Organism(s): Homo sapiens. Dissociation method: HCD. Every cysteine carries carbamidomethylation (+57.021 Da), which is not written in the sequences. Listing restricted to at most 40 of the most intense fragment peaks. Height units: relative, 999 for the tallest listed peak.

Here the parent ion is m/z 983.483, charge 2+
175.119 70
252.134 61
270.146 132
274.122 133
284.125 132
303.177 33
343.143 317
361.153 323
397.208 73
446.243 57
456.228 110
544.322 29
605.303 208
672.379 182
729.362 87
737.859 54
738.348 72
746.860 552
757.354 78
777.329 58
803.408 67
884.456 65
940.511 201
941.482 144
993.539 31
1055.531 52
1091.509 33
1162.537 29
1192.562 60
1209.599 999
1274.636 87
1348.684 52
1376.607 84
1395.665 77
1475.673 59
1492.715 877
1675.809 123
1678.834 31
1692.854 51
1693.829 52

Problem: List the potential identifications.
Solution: LCSLPGEPGNGPDQQLQR (prob. 90%)

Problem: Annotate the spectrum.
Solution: y1 at 175.119 | y2 at 303.177 | y4 at 544.322 | y5 at 672.379 | y7 at 884.456 | y8 at 941.482 | y9 at 1055.531 | y11 at 1209.599 | y11^2 at 605.303 | y13 at 1395.665 | y14 at 1492.715 | y14^2 at 746.860 | y15^2 at 803.408 | b2 at 274.122 | b3 at 361.153 | b7 at 757.354 | y11-17 at 1192.562 | y14-17 at 1475.673 | y14-18^2 at 737.859 | y14-17^2 at 738.348 | y16-17 at 1675.809 | b3-18 at 343.143 | b4-18 at 456.228 | a7 at 729.362 | int(PGE) at 284.125 | int(LPGE) at 397.208

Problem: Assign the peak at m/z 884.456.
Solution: The ion y7 accounts for m/z 884.456: the last 7 residues (PDQQLQR), charge 1+.

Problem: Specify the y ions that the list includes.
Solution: y1, y2, y4, y5, y7, y8, y9, y11, y13, y14 and y15.

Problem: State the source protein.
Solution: Ataxin-7-like protein 3B (ATXN7L3B, Q96GX2), residues 74 to 91.

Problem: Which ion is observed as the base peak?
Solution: The ion at m/z 1209.599 is y11, corresponding to the last 11 residues (PGNGPDQQLQR), charge 1+.